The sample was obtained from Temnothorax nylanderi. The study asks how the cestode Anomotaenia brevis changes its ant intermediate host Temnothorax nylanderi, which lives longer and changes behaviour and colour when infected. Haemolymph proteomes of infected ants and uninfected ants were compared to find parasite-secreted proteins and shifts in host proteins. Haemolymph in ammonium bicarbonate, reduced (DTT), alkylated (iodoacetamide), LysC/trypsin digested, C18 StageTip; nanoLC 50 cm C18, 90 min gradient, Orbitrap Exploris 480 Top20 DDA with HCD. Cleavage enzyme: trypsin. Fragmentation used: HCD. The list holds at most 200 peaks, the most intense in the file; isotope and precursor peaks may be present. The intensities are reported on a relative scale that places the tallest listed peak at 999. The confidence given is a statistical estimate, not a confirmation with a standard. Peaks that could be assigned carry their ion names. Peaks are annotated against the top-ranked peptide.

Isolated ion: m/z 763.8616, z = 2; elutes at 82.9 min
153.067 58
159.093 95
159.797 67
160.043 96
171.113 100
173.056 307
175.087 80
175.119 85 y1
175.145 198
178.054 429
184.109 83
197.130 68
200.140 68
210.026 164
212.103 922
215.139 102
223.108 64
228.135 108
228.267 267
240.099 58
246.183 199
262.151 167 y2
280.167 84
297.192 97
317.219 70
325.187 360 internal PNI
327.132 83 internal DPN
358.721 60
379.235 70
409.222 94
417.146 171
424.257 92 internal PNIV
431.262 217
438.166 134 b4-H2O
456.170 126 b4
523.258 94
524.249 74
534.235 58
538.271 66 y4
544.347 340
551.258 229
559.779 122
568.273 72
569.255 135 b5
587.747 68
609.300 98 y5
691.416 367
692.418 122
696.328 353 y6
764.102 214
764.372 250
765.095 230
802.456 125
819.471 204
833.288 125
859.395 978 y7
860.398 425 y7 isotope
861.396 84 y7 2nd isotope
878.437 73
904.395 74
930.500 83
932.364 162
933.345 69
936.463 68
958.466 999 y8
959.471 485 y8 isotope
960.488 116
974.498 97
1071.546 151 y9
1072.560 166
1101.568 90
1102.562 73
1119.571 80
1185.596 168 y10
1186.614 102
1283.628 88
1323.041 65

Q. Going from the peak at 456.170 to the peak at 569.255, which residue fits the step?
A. A gap of 113.085 fits leucine or isoleucine (L/I), residue mass 113.084.

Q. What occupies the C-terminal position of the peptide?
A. R (arginine).

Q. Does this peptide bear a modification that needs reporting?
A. Nope.

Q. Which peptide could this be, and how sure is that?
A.
1. EDPNIVYSAFESR | 0.99

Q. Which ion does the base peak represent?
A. It is y8 at m/z 958.466: the last 8 residues (VYSAFESR), charge 1+.

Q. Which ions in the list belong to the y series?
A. y1, y2, y4, y5, y6, y7, y8, y9 and y10.

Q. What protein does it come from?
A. Cytochrome c oxidase subunit 5B, mitochondrial-like (LOC112461930, A0A6J1QL00, Temnothorax curvispinosus), residues 68 to 80; the same sequence is also encoded elsewhere (other genes: 1).

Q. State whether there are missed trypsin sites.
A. None present.